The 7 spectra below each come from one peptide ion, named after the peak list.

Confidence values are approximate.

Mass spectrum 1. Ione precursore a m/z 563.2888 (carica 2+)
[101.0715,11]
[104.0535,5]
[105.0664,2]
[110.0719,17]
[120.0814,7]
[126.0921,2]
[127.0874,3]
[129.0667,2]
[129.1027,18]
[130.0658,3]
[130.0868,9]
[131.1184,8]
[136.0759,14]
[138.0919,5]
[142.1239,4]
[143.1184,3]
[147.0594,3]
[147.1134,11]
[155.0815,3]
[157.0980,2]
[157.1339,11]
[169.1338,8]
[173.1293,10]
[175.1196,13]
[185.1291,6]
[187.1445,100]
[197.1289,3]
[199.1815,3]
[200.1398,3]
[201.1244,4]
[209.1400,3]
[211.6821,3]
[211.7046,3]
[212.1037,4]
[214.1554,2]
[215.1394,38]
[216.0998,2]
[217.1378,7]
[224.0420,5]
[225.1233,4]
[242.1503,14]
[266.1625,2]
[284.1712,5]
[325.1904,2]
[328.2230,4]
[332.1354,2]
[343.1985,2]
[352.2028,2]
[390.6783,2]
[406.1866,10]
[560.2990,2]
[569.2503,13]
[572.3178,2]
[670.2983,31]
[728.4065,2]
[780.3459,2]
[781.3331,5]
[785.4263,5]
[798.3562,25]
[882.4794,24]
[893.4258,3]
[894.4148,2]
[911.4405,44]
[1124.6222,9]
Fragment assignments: a2 (187.14); y7 (911.44); b2 (215.14); y5 (670.30); y6 (798.36); immonium Y (136.08); int. LQ (242.15); y1 (175.12); y4 (569.25); immonium Q (101.07); y3 (406.19); y6-NH3 (781.33); b3 (328.22); b2-H2O (197.13); y7-H2O (893.43); y7-NH3 (894.41); int. LQ-CO (214.16); y6-H2O (780.35); y6-H2O++ (390.68); y2-NH3 (332.14); int. LQT (343.20)
Match: TILQTYGC[+71.0371]R
Confidence: 90%
Other possibilities: none
From protein: Uncharacterized protein YuxH (yuxH, P14203)

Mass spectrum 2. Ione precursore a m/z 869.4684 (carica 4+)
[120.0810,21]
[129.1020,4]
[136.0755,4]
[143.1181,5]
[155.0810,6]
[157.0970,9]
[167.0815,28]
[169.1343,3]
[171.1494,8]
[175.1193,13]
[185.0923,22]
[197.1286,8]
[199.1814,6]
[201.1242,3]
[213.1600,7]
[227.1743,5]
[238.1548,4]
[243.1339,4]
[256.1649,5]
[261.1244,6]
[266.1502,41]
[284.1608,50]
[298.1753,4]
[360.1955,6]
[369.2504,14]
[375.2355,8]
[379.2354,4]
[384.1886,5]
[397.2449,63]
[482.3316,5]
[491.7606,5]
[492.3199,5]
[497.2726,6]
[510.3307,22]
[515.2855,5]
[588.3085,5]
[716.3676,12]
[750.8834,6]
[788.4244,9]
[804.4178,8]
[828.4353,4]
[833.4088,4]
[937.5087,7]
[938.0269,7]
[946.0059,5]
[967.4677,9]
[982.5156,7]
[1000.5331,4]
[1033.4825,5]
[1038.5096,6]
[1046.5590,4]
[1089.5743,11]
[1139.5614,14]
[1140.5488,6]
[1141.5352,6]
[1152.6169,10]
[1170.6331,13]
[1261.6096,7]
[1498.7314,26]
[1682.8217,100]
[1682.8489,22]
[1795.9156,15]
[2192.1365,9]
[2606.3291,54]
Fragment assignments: y15 (1682.82); int. IPSV (397.24); int. PSV (284.16); int. PSV-H2O (266.15); y13 (1498.73); int. PSVLI (510.33); y16 (1795.92); y10 (1139.56); b13 (1170.63); y1 (175.12); y6 (716.37); b13-H2O (1152.62); y20 (2192.14); y8 (967.47); b11-H2O (982.52); y9 (1038.51); y3 (360.20); b6-H2O (497.27); b6 (515.29); b5-H2O (384.19); y17-H2O++ (946.01); y5 (588.31); b11 (1000.53); int. IPS (298.18); b9 (828.44); y15-NH3++ (833.41); immonium Y (136.08)
Match: AGATTIAEITALGIPSVLIPSPYVTANHQEVNAR
Confidence: 90%
Other possibilities: none
Chemical formula: C154H252N42O49
Monoisotopic mass: 3473.8518 Da
Bonds covered: 15 of 33
From protein: UDP-N-acetylglucosamine--N-acetylmuramyl-(pentapeptide) pyrophosphoryl-undecaprenol N-acetylglucosamine transferase (murG, P37585)

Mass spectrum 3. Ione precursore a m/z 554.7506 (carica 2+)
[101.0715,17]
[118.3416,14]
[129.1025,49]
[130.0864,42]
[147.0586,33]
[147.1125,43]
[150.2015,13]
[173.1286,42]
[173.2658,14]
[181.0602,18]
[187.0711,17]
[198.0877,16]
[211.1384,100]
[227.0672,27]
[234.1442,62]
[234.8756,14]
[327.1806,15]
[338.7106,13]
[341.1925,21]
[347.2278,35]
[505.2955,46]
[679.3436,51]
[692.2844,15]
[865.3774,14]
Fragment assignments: y2 (234.14); y6 (679.34); y1-H2O (129.10); y5 (505.30); y1 (147.11); y1-NH3 (130.09); y3 (347.23); b2-NH3 (227.07); int. GE (187.07); a1 (101.07)
Match: QDGEC[+71.0371]GTLSK
Confidence: 90%
Other possibilities: none
From protein: Filaggrin-2 (FLG2, Q5D862)

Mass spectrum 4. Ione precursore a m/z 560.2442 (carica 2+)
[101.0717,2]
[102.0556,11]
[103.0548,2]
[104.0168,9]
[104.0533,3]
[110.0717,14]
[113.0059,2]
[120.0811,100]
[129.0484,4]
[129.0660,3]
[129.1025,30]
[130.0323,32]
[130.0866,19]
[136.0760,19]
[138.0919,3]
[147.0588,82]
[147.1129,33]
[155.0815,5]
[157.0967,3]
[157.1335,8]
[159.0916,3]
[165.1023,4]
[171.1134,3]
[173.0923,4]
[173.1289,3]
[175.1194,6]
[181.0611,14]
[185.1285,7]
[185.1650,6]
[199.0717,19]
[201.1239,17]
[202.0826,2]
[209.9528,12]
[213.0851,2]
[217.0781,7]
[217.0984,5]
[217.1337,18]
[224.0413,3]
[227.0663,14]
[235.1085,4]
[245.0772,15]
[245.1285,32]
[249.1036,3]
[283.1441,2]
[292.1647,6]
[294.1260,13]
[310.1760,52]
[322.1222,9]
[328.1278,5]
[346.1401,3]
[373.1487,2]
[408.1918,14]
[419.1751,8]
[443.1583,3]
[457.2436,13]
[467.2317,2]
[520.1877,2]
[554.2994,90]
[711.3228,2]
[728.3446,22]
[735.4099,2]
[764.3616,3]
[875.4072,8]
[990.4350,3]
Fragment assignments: immonium F (120.08); y4 (554.30); y2 (310.18); y1 (147.11); int. PF (245.13); y1-H2O (129.10); y5 (728.34); immonium Y (136.08); y1-NH3 (130.09); int. PF-CO (217.13); b2 (245.08); b2-H2O (227.07); int. PFY (408.19); int. FC[+71.0371]-CO (294.13); y3 (457.24); a1 (102.06); int. FC[+71.0371] (322.12); int. FC[+71.0371]P (419.18); y6 (875.41); y2-H2O (292.16); y7 (990.44); y5-NH3 (711.32)
Match: EDFC[+71.0371]PFYK
Confidence: 90%
Other possibilities: none
From protein: Protein IolH (iolH, P42418)

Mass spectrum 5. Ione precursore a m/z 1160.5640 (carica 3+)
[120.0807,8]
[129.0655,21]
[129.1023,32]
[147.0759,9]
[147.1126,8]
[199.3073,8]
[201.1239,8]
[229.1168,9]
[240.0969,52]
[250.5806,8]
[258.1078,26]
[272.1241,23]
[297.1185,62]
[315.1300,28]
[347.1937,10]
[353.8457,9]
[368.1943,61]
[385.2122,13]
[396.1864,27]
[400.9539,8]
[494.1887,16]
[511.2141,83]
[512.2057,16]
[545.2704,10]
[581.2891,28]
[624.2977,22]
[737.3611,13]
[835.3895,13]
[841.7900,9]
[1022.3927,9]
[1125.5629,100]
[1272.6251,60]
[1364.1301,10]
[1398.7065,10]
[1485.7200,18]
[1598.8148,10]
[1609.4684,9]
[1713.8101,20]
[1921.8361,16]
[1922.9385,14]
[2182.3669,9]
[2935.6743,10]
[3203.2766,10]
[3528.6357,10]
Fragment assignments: y10 (1125.56); b5-H2O (511.21); b3-H2O (297.12); y11 (1272.63); b2-H2O (240.10); y1-H2O (129.10); b3 (315.13); y5 (581.29); b4-H2O (396.19); b2 (258.11); int. GVD (272.12); b6-H2O (624.30); int. GA (129.07); y13 (1485.72); b5-NH3 (512.21); y14 (1598.81); int. PGYQV (545.27); y3 (347.19); int. DL (229.12); y1 (147.11); int. DL-CO (201.12); immonium F (120.08)
Match: EQGVDLIDC[+71.0371]SSGALVHADINVFPGYQVSFAEK
Confidence: 90%
Other possibilities: none
From protein: NADPH dehydrogenase (namA, P54550)

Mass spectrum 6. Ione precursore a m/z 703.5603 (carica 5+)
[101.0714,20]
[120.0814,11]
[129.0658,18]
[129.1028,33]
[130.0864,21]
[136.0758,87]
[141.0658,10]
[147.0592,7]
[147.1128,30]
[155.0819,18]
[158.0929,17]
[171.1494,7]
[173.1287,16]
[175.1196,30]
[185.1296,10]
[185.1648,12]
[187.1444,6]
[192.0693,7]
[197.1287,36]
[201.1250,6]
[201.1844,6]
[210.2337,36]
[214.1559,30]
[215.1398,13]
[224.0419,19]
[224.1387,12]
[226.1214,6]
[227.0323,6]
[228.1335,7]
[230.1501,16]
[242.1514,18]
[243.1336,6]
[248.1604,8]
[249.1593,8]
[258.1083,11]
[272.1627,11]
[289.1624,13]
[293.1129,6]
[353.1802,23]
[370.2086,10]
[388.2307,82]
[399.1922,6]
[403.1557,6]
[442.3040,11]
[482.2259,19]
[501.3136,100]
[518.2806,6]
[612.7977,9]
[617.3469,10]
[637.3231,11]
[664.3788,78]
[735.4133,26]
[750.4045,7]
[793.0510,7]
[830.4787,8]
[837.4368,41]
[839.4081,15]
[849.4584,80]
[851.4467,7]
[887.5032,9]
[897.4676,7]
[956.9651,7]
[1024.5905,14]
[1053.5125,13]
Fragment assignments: y4 (501.31); immonium Y (136.08); y3 (388.23); y7 (849.46); y5 (664.38); a2 (214.16); y1 (175.12); y6 (735.41); b3-NH3 (353.18); a1 (101.07); b4-NH3 (482.23); int. PG (155.08); b2 (242.15); y1-NH3 (158.09); int. SI-CO (173.13); y2 (289.16); b2-H2O (224.14); int. ASI (272.16); int. QE (258.11); b3 (370.21); int. IN (228.13); int. SI (201.13); int. EY (293.11)
Match: QLQEYPGVKDAVVVADRHESGDASINAYLVNR
Confidence: 90%
Other possibilities: none
Chemical formula: C152H241N45O51
Monoisotopic mass: 3512.7648 Da
Bonds covered: 9 of 31
From protein: Surfactin synthase subunit 3 (srfAC, Q08787)

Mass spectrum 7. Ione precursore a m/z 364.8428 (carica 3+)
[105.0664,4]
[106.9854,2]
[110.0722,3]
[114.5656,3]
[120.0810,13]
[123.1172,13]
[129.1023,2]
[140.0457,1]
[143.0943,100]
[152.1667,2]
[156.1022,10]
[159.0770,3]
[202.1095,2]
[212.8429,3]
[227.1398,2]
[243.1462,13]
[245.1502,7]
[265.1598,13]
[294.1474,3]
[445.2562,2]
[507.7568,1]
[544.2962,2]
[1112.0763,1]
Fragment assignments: immonium F (120.08); immonium H (110.07); y2 (294.15); y1-H2O (129.10); y4 (544.30)
Match: SQDAFLHM[+15.9949]K
Confidence: 90%
Other possibilities: none
Chemical formula: C47H73N13O15S
Monoisotopic mass: 1091.5070 Da
Bonds covered: 2 of 8
From protein: Quinol oxidase subunit 1 (qoxB, P34956)

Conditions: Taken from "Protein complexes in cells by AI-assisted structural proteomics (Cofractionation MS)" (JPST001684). Sample organism: Bacillus subtilis subsp. subtilis str. 168. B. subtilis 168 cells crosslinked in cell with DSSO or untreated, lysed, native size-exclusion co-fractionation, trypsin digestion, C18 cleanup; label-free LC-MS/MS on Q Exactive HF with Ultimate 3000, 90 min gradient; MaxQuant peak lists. The proteins had been digested by trypsin.